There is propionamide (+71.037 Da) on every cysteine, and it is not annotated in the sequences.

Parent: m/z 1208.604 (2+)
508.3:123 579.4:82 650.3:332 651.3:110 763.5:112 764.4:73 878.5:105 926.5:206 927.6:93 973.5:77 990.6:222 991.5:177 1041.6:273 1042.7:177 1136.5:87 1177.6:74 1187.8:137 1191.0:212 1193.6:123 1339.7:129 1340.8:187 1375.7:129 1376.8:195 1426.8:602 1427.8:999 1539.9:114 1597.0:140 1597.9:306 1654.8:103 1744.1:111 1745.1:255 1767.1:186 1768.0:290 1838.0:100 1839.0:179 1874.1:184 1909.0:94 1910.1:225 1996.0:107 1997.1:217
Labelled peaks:
y4 508.3
y5 579.4
y6 650.3
y7 763.5
y8 926.5
y9 1041.6
y12 1339.7
y13 1426.8
y14 1539.9
y15 1597.0
y16 1744.1
b9 990.6
b13 1375.7
b17 1838.0
b18 1909.0
b19 1996.0
b9-NH3 973.5
a11 1177.6
y6 isotope 651.3
y8 isotope 927.6
b9 isotope 991.5
y9 isotope 1042.7
Call: DISDIEFGISQGIDYIAASFVR
How sure: high, 99%
Runners-up: -
PTMs: none
Explained intensity: 47%
Backbone bonds with an ion: 12 of 21
Protein match: Pyruvate kinase (pyk, Q180P2)
Residues: 176-197
Protein's organism: Clostridioides difficile
Order not fixed by the main ion series: D1-E6, Q11-I13, F20-R22

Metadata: The analysed material came from Clostridioides difficile 630. Digestion of the proteins employed trypsin. The mass spectrometer used was LTQ Orbitrap Velos, with CID as the fragmentation method. Fragment m/z values are accurate only to about 0.5.